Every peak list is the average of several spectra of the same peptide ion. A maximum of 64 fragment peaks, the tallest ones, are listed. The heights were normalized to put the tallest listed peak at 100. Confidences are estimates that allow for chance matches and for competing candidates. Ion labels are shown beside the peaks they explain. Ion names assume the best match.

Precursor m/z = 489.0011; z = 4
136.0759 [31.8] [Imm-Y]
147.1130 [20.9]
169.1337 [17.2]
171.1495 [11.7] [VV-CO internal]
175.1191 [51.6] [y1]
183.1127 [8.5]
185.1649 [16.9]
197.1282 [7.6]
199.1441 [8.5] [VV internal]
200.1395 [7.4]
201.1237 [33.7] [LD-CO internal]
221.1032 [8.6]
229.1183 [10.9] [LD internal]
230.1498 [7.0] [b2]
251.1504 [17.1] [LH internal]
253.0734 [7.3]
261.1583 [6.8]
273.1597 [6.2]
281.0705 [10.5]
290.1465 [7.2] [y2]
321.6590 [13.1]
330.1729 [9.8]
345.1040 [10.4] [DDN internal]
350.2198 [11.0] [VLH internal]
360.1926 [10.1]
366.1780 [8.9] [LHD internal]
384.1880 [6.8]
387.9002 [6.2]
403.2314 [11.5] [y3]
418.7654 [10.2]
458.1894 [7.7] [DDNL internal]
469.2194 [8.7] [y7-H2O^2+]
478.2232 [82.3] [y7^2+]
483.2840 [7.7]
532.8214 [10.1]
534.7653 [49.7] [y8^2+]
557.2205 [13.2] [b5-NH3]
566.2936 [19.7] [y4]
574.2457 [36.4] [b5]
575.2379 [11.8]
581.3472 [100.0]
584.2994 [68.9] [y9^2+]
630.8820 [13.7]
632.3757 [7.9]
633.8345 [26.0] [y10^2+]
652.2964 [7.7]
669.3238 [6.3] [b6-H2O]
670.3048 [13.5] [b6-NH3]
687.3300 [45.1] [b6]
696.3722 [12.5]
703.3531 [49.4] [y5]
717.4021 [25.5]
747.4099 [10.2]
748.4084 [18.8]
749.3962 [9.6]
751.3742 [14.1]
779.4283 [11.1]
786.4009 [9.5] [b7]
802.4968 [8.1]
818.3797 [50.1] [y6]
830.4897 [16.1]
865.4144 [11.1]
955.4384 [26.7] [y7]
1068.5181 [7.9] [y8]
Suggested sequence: TKDDNLVVLHDHYLDR, 99%
Modifications: none
Elemental formula: C85H133N25O28
Calculated monoisotopic mass: 1951.9752 Da
Cleavages seen: 12 of 15
Order taken from the database: T1-K2, D3-N5

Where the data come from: Organism(s): Escherichia coli. Fragmentation was carried out by HCD.